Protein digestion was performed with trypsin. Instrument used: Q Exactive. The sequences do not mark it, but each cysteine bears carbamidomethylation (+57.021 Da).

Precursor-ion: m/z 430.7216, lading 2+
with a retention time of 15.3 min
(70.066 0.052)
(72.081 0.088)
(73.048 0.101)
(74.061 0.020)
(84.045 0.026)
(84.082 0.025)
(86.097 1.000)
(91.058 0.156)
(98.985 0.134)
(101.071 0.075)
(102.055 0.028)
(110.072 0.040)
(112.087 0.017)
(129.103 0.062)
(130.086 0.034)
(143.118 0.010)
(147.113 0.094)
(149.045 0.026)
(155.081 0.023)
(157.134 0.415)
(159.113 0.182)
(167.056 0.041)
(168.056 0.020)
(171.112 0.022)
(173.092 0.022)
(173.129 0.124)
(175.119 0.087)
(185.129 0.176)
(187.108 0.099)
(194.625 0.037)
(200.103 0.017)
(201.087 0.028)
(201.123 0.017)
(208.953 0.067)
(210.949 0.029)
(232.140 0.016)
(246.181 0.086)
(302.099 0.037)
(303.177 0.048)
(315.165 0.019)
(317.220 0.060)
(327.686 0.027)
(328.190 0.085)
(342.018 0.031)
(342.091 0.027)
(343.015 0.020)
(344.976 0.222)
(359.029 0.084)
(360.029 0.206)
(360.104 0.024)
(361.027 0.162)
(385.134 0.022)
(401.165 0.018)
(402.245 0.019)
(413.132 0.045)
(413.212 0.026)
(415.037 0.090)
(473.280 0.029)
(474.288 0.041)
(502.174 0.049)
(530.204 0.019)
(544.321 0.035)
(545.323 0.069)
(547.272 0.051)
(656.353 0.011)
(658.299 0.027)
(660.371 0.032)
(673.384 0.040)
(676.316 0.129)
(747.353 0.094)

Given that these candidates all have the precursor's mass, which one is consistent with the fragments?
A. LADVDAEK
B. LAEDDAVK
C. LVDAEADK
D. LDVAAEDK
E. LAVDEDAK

B - LAEDDAVK. Match counts for b and y ions: 4 for A, 7 for B, 3 for C, 3 for D and 4 for E.

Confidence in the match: very high, 99%
Annotation: imm. L/I (86.097); a2 (157.134); b2 (185.129); y6 (676.316); y1 (147.113); y7 (747.353); imm. V (72.081); y2 (246.181); y1-H2O (129.103); y3 (317.220); y5 (547.272); int. DDA (302.099); y1-NH3 (130.086); int. AE (201.087); imm. E (102.055); int. EDD-H2O (342.091); y6-H2O (658.299); imm. E-H2O (84.045); imm. K-NH3 (84.082); int. EDD (360.104); int. AE-CO (173.092); int. AV (171.112); int. DDAV (401.165); int. AV-CO (143.118)
Another precursor seems to contribute: SVQAAVAGR/2 at m/z 429.74, with y1 (175.119); b2 (187.108); y2 (232.140); y3 (303.177); b3 (315.165); y4 (402.245); y5 (473.280); y6 (544.321)